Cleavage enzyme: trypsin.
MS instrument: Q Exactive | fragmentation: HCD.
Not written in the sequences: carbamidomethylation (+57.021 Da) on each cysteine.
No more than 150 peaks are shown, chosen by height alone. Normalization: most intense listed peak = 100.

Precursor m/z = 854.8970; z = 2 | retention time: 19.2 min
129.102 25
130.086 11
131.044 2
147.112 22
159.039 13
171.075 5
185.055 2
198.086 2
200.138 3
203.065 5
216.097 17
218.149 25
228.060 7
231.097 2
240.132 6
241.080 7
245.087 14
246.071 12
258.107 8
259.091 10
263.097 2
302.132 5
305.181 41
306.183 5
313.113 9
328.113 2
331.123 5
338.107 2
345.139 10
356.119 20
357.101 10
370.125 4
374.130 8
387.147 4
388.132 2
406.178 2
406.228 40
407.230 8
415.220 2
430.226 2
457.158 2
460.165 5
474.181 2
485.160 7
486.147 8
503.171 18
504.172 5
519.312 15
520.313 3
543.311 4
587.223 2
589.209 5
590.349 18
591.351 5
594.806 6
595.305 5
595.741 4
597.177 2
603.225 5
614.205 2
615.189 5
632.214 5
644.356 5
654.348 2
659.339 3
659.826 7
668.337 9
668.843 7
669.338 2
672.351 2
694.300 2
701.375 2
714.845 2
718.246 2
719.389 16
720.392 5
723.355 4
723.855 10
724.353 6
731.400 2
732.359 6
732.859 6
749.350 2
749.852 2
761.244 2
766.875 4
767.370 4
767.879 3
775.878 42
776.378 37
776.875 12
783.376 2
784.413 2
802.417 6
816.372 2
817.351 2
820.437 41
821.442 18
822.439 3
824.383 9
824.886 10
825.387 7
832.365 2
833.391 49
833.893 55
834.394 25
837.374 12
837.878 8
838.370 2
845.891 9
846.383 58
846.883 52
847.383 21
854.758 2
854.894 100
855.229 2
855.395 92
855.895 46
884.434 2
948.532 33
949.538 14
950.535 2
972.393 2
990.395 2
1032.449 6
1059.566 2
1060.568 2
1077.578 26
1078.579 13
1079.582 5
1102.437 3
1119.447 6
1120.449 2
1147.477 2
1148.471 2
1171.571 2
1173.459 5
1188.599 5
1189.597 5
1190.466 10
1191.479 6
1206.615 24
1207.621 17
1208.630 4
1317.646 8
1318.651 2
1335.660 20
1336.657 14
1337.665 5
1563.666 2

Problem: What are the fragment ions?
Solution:
  129.102 y1-H2O
  130.086 y1-NH3
  131.044 a1
  147.112 y1
  159.039 b1
  198.086 internal SQ-H2O
  200.138 y2-H2O
  216.097 internal SQ
  218.149 y2
  228.060 b2-H2O
  231.097 internal TE
  241.080 internal EE-H2O
  246.071 b2
  258.107 internal QE
  259.091 internal EE
  302.132 internal TEA
  305.181 y3
  306.183 y3 M+1
  345.139 internal SQE
  356.119 b3-H2O
  357.101 b3-NH3
  370.125 internal EEE-H2O
  374.130 b3
  387.147 internal QEE
  388.132 internal EEE
  406.228 y4
  407.230 y4 M+1
  415.220 internal TEAL
  430.226 internal KTEA
  474.181 internal SQEE
  485.160 b4-H2O
  486.147 b4-NH3
  503.171 b4
  504.172 b4 M+1
  519.312 y5
  520.313 y5 M+1
  587.223 b10-NH3 2+
  590.349 y6
  591.351 y6 M+1
  594.806 y11-H2O 2+
  595.305 y11-H2O 2+ M+1
  595.741 b10 2+
  614.205 b5-H2O
  615.189 b5-NH3
  632.214 b5
  659.826 y12-NH3 2+
  668.337 y12 2+
  668.843 y12 2+ M+1
  669.338 y12 2+ M+2
  694.300 b12-NH3 2+
  701.375 y7-H2O
  719.389 y7
  720.392 y7 M+1
  723.355 y13-H2O 2+
  723.855 y13-NH3 2+
  724.353 y13-NH3 2+ M+1
  732.359 y13 2+
  732.859 y13 2+ M+1
  766.875 y14-H2O 2+
  767.370 y14-NH3 2+
  767.879 y14-NH3 2+ M+1
  775.878 y14 2+
  776.378 y14 2+ M+1
  776.875 y14 2+ M+2
  820.437 y8
  821.442 y8 M+1
  822.439 y8 M+2
  845.891 p-H2O 2+
  846.383 p-NH3 2+
  846.883 p-NH3 2+ M+1
  847.383 p-NH3 2+ M+2
  854.894 p 2+
  855.395 p 2+ M+1
  855.895 p 2+ M+2
  948.532 y9
  949.538 y9 M+1
  950.535 y9 M+2
  972.393 b8-H2O
  990.395 b8
  1059.566 y10-H2O
  1060.568 y10-H2O M+1
  1077.578 y10
  1078.579 y10 M+1
  1079.582 y10 M+2
  1119.447 b9
  1120.449 b9 M+1
  1173.459 b10-NH3
  1188.599 y11-H2O
  1189.597 y11-H2O M+1
  1190.466 b10
  1191.479 b10 M+1
  1206.615 y11
  1207.621 y11 M+1
  1208.630 y11 M+2
  1317.646 y12-H2O
  1318.651 y12-H2O M+1
  1335.660 y12
  1336.657 y12 M+1
  1337.665 y12 M+2

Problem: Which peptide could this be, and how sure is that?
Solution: (+43.01)-DSQEEEKTEALTSAK
Probability correct: 85%